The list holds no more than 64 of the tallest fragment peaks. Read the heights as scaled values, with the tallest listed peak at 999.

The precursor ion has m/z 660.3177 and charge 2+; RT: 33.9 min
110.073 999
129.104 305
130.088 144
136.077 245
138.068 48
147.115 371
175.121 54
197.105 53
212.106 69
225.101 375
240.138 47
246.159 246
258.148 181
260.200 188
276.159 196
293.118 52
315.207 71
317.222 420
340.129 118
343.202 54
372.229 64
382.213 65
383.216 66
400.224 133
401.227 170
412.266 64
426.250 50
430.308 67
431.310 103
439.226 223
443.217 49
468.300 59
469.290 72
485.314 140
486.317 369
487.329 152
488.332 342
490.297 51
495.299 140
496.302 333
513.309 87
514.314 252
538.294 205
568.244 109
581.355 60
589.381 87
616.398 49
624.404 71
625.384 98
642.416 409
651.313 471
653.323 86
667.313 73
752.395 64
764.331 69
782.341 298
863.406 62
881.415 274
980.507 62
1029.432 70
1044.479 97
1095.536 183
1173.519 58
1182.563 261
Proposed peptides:
* HSDVEVDVYEK (0.99)
Elemental formula: C57H86N14O22; Theoretical neutral mass: 1318.6041 Da; Precursor mass error: +12.7 ppm; Cleavages seen: 9 of 10; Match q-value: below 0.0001; Neutral mass: 1318.621 Da
Peak assignments: 110.073 imm H; 129.104 y1-18; 130.088 y1-17; 136.077 imm Y; 147.115 y1; 197.105 a2; 225.101 b2; 258.148 y2-18; 276.159 y2; 293.118 internal YE; 340.129 b3; 439.226 y3; 443.217 internal DVEV; 538.294 y4; 568.244 b5; 651.313 prec-18^2; 653.323 y5; 667.313 b6; 752.395 y6; 764.331 b7-18; 782.341 b7; 863.406 b8-18; 881.415 b8; 980.507 y8; 1044.479 b9; 1095.536 y9; 1173.519 b10; 1182.563 y10

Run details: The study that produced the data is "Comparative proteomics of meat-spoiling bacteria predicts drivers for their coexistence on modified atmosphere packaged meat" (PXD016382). Recorded for this sample: material: bacterial cells; medium: meat simulation medium; time: exponential growth phase. Protein cleavage by trypsin. Fragmentation: HCD; instrument: Q Exactive HF-X.